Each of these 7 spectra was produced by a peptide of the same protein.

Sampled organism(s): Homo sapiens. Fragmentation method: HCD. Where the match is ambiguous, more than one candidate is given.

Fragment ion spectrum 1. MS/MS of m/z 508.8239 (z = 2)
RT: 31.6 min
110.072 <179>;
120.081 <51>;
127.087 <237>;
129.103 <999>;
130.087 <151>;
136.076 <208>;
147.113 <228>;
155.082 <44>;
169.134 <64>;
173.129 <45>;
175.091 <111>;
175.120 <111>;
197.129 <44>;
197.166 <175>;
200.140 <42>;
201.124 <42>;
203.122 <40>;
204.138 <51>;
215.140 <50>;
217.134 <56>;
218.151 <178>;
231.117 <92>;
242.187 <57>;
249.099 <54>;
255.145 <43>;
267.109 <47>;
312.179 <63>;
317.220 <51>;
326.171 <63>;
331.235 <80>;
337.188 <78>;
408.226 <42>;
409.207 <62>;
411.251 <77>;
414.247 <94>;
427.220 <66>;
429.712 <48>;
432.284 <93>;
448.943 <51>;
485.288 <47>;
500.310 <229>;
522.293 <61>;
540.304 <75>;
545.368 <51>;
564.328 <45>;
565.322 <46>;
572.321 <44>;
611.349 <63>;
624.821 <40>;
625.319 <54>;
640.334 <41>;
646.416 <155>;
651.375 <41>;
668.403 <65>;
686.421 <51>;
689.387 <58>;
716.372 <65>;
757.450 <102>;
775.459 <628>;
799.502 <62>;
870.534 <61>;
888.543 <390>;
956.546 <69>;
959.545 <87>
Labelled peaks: 147.113 = y1 +K, 218.151 = y2 +A, 331.235 = y3 +L, 432.284 = y4 +T, 545.368 = y5 +L, 646.416 = y6 +T, 775.459 = y7 +E, 888.543 = y8 +I, 242.187 = b2 +KI, 799.502 = b7, 870.534 = b8 +A, 129.103 = y1-H2O, 130.087 = y1-NH3, 200.140 = y2-H2O, 201.124 = y2-NH3, 757.450 = y7-H2O, 668.403 = b6-H2O, 500.310 = p-NH3^2
Plausible peptides:
- KIETLTLAK	confident, 99%

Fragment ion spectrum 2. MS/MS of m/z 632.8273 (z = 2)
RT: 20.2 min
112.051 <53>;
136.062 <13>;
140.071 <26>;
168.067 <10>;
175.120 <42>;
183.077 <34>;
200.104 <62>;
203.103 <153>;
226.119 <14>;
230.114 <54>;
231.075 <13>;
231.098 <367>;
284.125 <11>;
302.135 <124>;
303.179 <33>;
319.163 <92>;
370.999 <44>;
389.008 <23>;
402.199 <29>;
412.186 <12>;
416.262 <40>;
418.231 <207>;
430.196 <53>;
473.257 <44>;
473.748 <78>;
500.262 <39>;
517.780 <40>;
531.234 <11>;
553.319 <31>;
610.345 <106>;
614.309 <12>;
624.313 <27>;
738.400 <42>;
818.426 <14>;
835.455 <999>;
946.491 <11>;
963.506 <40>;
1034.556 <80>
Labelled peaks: 175.120 = y1 +R, 303.179 = y2 +Q, 416.262 = y3 +L, 553.319 = y4 +H, 610.345 = y5 +G, 738.400 = y6 +Q, 835.455 = y7 +P, 418.231 = y7^2, 963.506 = y8 +Q, 1034.556 = y9 +A, 517.780 = y9^2, 231.098 = b2 +TE, 302.135 = b3 +A, 430.196 = b4 +Q, 818.426 = y7-NH3, 946.491 = y8-NH3, 473.748 = y8-NH3^2, 284.125 = b3-H2O, 412.186 = b4-H2O, 203.103 = a2, 402.199 = a4, 624.313 = p-NH3^2, 200.104 = internal AQ, 226.119 = internal QP
Plausible peptides:
- TEAQPQGHLQR	confident, 99%

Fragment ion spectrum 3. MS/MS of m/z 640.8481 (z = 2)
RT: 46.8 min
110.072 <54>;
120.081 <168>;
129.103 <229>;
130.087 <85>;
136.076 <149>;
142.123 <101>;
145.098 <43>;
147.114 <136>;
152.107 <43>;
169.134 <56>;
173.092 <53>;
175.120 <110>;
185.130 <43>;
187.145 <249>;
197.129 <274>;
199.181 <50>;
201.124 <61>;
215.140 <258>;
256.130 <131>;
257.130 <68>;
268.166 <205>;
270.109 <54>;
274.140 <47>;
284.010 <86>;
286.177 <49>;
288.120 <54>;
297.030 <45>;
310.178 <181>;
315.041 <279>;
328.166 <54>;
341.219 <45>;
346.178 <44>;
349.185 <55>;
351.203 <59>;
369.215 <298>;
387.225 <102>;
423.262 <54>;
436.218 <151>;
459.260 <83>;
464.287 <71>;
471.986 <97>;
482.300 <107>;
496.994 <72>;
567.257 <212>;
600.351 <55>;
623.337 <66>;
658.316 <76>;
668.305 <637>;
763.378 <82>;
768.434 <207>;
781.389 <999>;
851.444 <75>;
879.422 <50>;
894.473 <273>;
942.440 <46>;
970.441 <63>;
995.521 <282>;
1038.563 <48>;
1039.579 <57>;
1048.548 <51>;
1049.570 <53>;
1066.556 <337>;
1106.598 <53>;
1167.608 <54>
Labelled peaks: 175.120 = y1 +R, 349.185 = y3 +SS, 436.218 = y4 +S, 567.257 = y5 +M, 668.305 = y6 +T, 781.389 = y7 +L, 894.473 = y8 +I, 995.521 = y9 +T, 1066.556 = y10 +A, 1167.608 = y11 +T, 215.140 = b2 +LT, 286.177 = b3 +A, 387.225 = b4 +T, 763.378 = y7-H2O, 1048.548 = y10-H2O, 197.129 = b2-H2O, 268.166 = b3-H2O, 369.215 = b4-H2O, 482.300 = b5-H2O, 187.145 = a2, 145.098 = internal TA-CO, 173.092 = internal TA, 256.130 = internal TAT-H2O, 274.140 = internal TAT, 346.178 = internal LTM
Plausible peptides:
- LTATILTMSSSR	confident, 99%

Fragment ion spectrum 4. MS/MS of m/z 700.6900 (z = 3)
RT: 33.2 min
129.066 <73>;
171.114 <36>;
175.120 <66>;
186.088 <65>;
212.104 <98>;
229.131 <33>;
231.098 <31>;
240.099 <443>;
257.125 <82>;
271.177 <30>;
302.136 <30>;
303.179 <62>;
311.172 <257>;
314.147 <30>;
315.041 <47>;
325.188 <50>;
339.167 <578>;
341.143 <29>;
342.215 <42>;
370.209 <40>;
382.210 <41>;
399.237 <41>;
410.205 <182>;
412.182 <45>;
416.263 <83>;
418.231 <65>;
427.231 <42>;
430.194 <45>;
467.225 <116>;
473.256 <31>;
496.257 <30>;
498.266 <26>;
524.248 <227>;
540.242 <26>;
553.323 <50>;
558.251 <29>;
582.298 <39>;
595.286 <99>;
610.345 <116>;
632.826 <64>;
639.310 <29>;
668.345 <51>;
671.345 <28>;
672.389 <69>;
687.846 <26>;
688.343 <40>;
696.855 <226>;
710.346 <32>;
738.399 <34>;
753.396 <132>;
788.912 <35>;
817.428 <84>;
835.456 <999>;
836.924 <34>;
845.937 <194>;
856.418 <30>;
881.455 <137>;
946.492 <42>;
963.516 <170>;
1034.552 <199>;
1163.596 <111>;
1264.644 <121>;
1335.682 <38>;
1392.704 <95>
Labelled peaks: 175.120 = y1 +R, 303.179 = y2 +Q, 416.263 = y3 +L, 553.323 = y4 +H, 610.345 = y5 +G, 738.399 = y6 +Q, 835.456 = y7 +P, 418.231 = y7^2, 963.516 = y8 +Q, 1034.552 = y9 +A, 1163.596 = y10 +E, 582.298 = y10^2, 1264.644 = y11 +T, 632.826 = y11^2, 1335.682 = y12 +A, 668.345 = y12^2, 1392.704 = y13 +G, 696.855 = y13^2, 753.396 = y14^2 +L, 788.912 = y15^2 +A, 817.428 = y16^2 +G, 845.937 = y17^2 +G, 881.455 = y18^2 +A, 240.099 = b2 +(-17.03)-QQ, 339.167 = b3 +V, 410.205 = b4 +A, 467.225 = b5 +G, 524.248 = b6 +G, 595.286 = b7 +A, 399.237 = y3-NH3, 946.492 = y8-NH3, 687.846 = y13-H2O^2, 688.343 = y13-NH3^2, 836.924 = y17-H2O^2, 212.104 = a2, 311.172 = a3, 382.210 = a4, 129.066 = internal AG, 171.114 = internal VA, 186.088 = internal QG, 231.098 = internal TE, 257.125 = internal AGGA, 302.136 = internal ATE, 430.194 = internal TEAQ
Plausible peptides:
- (-17.03)-QQVAGGALGATEAQPQGHLQR	probable, 90%

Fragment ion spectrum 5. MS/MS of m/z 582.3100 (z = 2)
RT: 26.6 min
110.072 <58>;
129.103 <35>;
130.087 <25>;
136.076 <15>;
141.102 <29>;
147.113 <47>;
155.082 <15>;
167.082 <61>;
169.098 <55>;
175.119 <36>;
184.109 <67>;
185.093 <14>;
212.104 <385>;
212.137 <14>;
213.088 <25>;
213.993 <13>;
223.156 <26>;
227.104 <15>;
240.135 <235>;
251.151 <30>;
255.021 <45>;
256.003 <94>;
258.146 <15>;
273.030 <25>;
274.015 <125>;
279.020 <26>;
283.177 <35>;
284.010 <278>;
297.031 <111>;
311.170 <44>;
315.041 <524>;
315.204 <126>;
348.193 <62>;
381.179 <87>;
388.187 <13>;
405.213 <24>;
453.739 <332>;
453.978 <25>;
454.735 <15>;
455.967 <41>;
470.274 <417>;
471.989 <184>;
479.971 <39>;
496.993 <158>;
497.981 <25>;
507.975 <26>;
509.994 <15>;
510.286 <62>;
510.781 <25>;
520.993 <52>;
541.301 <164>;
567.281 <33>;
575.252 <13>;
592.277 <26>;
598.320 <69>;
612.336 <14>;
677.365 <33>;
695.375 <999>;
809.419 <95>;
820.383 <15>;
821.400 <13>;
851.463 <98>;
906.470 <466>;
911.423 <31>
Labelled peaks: 147.113 = y1 +K, 315.204 = y3 +PA, 541.301 = y5 +PE, 598.320 = y6 +G, 695.375 = y7 +P, 348.193 = y7^2, 809.419 = y8 +N, 405.213 = y8^2, 906.470 = y9 +P, 453.739 = y9^2, 510.286 = y10^2 +L, 258.146 = b3 +GSL, 129.103 = y1-H2O, 130.087 = y1-NH3, 677.365 = y7-H2O, 240.135 = b3-H2O, 141.102 = internal PA-CO, 155.082 = internal PG, 169.098 = internal PA, 184.109 = internal PN-CO, 212.104 = internal PN, 227.104 = internal PE, 381.179 = internal PGPE, 592.277 = internal PNPGPE
Plausible peptides:
- GSLPNPGPEPAK	confident, 99%

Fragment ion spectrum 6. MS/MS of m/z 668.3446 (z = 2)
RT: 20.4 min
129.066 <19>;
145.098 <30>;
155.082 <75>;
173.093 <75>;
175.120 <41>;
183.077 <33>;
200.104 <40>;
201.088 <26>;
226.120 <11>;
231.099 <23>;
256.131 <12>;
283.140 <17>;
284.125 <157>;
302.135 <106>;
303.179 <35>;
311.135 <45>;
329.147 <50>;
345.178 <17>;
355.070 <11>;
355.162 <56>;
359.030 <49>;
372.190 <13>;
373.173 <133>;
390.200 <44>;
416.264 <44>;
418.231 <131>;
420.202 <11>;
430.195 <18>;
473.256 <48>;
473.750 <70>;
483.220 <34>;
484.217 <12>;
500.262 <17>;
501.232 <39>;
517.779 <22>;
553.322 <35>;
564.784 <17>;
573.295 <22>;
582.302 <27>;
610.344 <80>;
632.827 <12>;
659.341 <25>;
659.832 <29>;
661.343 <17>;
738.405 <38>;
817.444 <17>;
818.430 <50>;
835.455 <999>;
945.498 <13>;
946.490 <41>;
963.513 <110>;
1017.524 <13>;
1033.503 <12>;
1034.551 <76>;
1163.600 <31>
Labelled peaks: 175.120 = y1 +R, 303.179 = y2 +Q, 416.264 = y3 +L, 553.322 = y4 +H, 610.344 = y5 +G, 738.405 = y6 +Q, 835.455 = y7 +P, 418.231 = y7^2, 963.513 = y8 +Q, 1034.551 = y9 +A, 517.779 = y9^2, 1163.600 = y10 +E, 582.302 = y10^2, 632.827 = y11^2 +T, 173.093 = b2 +AT, 302.135 = b3 +E, 373.173 = b4 +A, 501.232 = b5 +Q, 1033.503 = b10, 818.430 = y7-NH3, 946.490 = y8-NH3, 473.750 = y8-NH3^2, 1017.524 = y9-NH3, 573.295 = y10-H2O^2, 155.082 = b2-H2O, 284.125 = b3-H2O, 355.162 = b4-H2O, 483.220 = b5-H2O, 145.098 = a2, 345.178 = a4, 659.341 = p-H2O^2, 659.832 = p-NH3^2, 183.077 = internal EA-H2O, 200.104 = internal AQ, 201.088 = internal EA, 226.120 = internal QP, 231.099 = internal TE, 283.140 = internal PQG, 311.135 = internal EAQ-H2O, 329.147 = internal EAQ, 420.202 = internal PQGH, 430.195 = internal TEAQ, 661.343 = internal PQGHLQ
Plausible peptides:
- ATEAQPQGHLQR	confident, 99%

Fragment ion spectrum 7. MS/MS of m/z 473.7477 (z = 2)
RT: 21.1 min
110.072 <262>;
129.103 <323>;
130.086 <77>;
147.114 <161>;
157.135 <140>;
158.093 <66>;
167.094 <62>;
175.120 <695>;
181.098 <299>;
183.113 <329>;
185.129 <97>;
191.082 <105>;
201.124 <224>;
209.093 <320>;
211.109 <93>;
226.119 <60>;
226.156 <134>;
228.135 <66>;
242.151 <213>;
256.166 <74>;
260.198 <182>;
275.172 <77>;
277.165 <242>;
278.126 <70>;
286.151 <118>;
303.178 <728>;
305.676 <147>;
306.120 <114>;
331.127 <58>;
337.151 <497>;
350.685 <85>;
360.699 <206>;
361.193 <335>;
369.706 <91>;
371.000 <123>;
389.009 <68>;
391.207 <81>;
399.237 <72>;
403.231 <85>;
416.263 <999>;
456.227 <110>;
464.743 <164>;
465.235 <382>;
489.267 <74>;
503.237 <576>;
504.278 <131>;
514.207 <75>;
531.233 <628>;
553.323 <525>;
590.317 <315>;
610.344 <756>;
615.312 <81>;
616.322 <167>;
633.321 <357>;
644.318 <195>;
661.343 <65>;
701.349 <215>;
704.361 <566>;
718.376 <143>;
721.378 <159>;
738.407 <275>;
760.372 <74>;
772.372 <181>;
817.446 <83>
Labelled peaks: 175.120 = y1 +R, 303.178 = y2 +Q, 416.263 = y3 +L, 553.323 = y4 +H, 277.165 = y4^2, 610.344 = y5 +G, 305.676 = y5^2, 738.407 = y6 +Q, 369.706 = y6^2, 209.093 = b2 +(-17.03)-QP, 337.151 = b3 +Q, 531.233 = b5 +GH, 644.318 = b6 +L, 772.372 = b7 +Q, 158.093 = y1-NH3, 286.151 = y2-NH3, 399.237 = y3-NH3, 721.378 = y6-NH3, 361.193 = y6-NH3^2, 191.082 = b2-H2O, 514.207 = b5-NH3, 181.098 = a2, 503.237 = a5, 616.322 = a6, 464.743 = p-H2O^2, 465.235 = p-NH3^2, 226.119 = internal PQ, 242.151 = internal LQ, 661.343 = internal PQGHLQ, 110.072 = imm H
Plausible peptides:
- (-17.03)-QPQGHLQR	confident, 99%

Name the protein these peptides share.
Class A basic helix-loop-helix protein 15 (BHLHA15, Q7RTS1).

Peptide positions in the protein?
GSLPNPGPEPAK (28-39), KIETLTLAK (113-121), LTATILTMSSSR (127-138), QQVAGGALGATEAQPQGHLQR (157-177), ATEAQPQGHLQR (166-177), TEAQPQGHLQR (167-177), QPQGHLQR (170-177).

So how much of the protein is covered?
Coverage: 54 of 189 residues, 29%.